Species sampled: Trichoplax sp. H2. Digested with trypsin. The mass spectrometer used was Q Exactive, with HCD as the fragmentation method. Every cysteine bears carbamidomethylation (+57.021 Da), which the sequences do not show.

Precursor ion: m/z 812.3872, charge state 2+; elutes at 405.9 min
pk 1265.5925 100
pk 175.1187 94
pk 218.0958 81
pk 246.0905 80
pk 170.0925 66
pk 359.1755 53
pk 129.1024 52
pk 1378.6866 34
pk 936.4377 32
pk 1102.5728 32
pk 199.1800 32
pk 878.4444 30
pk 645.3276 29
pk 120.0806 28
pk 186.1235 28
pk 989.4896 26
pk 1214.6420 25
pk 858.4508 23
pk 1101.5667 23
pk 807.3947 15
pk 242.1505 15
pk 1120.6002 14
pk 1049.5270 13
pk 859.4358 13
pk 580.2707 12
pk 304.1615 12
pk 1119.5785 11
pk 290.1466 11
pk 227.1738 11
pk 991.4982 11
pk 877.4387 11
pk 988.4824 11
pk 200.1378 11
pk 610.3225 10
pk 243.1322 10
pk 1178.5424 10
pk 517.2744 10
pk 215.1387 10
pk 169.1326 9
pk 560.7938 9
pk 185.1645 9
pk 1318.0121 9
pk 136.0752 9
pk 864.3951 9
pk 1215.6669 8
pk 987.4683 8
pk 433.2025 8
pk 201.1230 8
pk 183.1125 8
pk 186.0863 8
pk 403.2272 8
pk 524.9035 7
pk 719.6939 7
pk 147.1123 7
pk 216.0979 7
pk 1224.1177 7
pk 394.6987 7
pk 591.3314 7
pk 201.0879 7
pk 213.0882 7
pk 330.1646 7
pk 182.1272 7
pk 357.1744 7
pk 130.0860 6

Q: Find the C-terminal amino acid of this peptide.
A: Arginine, symbol R.

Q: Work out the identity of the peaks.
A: 1265.59 (y(10)+); 175.12 (y(1)+); 218.10 (a(2)+); 246.09 (b(2)+); 359.18 (b(3)+); 1378.69 (y(11)+); 936.44 (y(7)+); 120.08 (imm(F)); 807.39 (y(6)+); 1049.53 (y(8)+); 580.27 (y(4)+); 304.16 (y(2)+); 243.13 (EI internal); 215.14 (EI-CO internal); 433.20 (y(3)+); 201.12 (IS internal); 183.11 (IS-H2O internal); 330.16 (ISE internal); 357.17 (IEN internal)

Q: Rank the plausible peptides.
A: NMISEIENIFEER - confident